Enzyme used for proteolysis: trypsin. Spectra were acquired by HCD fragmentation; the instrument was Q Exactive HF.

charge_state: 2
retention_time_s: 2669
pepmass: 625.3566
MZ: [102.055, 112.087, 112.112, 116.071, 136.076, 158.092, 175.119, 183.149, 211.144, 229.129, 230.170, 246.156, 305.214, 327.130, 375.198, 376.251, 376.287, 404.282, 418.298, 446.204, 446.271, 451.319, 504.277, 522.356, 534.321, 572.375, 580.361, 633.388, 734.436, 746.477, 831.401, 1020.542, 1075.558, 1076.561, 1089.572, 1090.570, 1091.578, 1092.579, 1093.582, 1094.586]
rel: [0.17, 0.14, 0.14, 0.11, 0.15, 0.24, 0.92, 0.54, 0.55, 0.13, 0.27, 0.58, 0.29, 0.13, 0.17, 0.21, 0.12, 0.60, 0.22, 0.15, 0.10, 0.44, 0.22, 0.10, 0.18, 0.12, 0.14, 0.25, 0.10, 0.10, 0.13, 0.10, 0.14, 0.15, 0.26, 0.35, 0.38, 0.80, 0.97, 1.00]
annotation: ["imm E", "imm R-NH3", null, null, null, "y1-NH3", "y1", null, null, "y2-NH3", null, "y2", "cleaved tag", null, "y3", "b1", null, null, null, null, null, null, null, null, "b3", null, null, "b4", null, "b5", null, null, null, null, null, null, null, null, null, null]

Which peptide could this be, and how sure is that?
  (tmtpro)-AASVIEEAR | firm, 99%